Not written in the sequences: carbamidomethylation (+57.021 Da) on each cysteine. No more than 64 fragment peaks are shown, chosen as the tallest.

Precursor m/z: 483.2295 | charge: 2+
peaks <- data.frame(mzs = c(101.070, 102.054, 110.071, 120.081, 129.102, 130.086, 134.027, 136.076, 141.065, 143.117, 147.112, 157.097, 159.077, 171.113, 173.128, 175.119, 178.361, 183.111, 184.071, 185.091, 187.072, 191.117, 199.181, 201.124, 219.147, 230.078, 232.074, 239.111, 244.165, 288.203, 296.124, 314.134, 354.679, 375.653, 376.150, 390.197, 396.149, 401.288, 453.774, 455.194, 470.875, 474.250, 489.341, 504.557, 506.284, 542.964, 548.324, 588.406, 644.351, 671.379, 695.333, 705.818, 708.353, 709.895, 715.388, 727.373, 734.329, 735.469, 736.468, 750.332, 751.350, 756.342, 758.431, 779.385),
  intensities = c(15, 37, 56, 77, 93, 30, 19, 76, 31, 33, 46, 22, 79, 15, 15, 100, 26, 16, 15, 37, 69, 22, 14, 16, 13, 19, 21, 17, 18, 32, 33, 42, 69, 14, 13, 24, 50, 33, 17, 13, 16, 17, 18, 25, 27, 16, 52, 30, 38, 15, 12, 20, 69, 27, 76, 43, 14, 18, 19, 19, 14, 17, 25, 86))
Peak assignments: 175.119 y1; 288.203 y2; 401.288 y3; 548.324 y4; 708.353 y5; 354.679 y5++; 779.385 y6; 390.197 y6++; 187.072 b2; 644.351 y5-CH4SO; 715.388 y6-CH4SO; 159.077 a2; 102.054 imm. E
Suggested sequence: GEACM(ox)LLR
Estimated probability: 99%
Mods: oxidation on M5
Chemical formula: C38H68N12O13S2
Monoisotopic mass: 964.4470 Da
Matched intensity: 36%
Bonds covered: 6 of 7
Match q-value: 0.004
From protein: Prostate and testis expressed protein 3 (PATE3, B3GLJ2)
Residues: 47-54
Observed mass: 964.444 Da

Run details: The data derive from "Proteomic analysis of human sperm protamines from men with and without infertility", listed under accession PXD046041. The biological material was derived from Homo sapiens. Sample details: material: sperm; extract: acid-extracted protamines, gel bands of protamine 1 and 2. Cleaved with trypsin. Measured on Orbitrap Fusion Lumos.